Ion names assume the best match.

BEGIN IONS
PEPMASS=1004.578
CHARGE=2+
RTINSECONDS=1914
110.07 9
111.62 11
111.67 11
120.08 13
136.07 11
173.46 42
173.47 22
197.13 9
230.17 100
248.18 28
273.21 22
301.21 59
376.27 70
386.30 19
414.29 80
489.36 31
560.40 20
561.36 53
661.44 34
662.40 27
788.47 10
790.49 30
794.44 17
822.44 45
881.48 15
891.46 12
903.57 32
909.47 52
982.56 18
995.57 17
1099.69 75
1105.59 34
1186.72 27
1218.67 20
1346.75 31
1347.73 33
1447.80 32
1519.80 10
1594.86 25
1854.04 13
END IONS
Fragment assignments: imm. F at 120.08, internal PV at 197.13, whole tag at 230.17, a1 at 273.21, b1 at 301.21, y1 at 376.27, a2 at 386.30, b2 at 414.29, y2 at 489.36, y3 at 560.40, b3 at 561.36, y4 at 661.44, b4 at 662.40, y5 at 790.49, a5 at 794.44, b5 at 822.44, a6 at 881.48, b6-H2O at 891.46, y6 at 903.57, b6 at 909.47, precursor-H2O++ at 995.57, y8 at 1099.69, b8 at 1105.59, y9 at 1186.72, b9 at 1218.67, y10 at 1346.75, y11 at 1447.80, b12 at 1519.80, y12 at 1594.86
Possible sequences:
1. [TMT6plex]-AIFTC[Carbamidomethyl]SPVLETALK[TMT6plex]: confident
Chemical formula: C86[13C]8H156N18[15N]2O25S; Protein match: Phenylacetyl-CoA ligase-like protein (CTHT_0008210, G0RZZ9); Protein positions: 130-143; Protein's organism: Chaetomium thermophilum; Neutral mass: 2007.141 Da; Order not fixed by the main ion series: P7-V8

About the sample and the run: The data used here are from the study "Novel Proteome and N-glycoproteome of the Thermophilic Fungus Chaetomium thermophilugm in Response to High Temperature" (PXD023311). Organism: Thermochaetoides thermophila. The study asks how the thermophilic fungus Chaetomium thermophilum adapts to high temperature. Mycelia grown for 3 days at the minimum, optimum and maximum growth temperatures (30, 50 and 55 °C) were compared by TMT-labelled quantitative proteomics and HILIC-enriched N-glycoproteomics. Conditions of this sample: strain: CGMCC 3.17990; material: mycelium; medium: CCM medium; time: 3 days growth; temperature: 30, 50 and 55 °C mixed in one TMT set; fraction: 1. The protein sample was treated with trypsin for digestion. Instrument: Q Exactive Plus, HCD.